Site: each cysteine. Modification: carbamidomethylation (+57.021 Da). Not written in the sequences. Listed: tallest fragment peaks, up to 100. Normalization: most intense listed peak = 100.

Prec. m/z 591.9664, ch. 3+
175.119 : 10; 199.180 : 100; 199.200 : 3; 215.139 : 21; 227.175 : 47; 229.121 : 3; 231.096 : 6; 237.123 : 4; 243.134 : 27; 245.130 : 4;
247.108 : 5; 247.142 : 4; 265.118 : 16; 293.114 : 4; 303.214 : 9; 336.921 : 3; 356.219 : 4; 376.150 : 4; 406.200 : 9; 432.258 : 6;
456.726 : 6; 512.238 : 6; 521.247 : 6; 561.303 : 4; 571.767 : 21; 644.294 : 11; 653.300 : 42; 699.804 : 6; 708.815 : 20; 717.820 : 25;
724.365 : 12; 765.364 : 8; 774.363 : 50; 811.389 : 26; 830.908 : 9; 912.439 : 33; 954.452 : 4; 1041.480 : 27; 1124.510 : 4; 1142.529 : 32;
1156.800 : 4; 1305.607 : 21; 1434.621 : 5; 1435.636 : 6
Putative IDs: {"LLLEYTETSYEEKR": "99%"}
PTMs: none; Theoretical neutral mass: 1772.8832 Da; Intensity explained: 95%; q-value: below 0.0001; Neutral mass: 1772.877 Da; Residues the ladder does not order: none
Labelled peaks: 175.119 y1, 199.180 a2, 215.139 LE-CO internal, 227.175 b2, 231.096 TE internal, 237.123 YT-CO internal, 243.134 LE internal, 247.108 YT-H2O internal, 265.118 YT internal, 293.114 EY internal, 303.214 y2, 356.219 LLE internal, 406.200 y6++, 432.258 y3, 456.726 y7++, 512.238 y8-H2O++, 521.247 y8++, 561.303 y4, 571.767 y9++, 644.294 y10-H2O++, 653.300 y10++, 708.815 y11-H2O++, 717.820 y11++, 724.365 y5, 765.364 y12-H2O++, 774.363 y12++, 811.389 y6, 830.908 y13++, 912.439 y7, 1041.480 y8, 1124.510 y9-H2O, 1142.529 y9, 1305.607 y10, 1434.621 y11, 1435.636 y11 iso1

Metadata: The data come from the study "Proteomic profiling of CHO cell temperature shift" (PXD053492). Origin (species): Cricetulus griseus. Conditions of this sample: strain: CHO-K1 (monoclonal antibody producing); material: cells; medium: SFM-II; treatment: temperature shift to 31 °C. Proteolysis: trypsin. Instrument = Orbitrap Eclipse; fragmentation = HCD.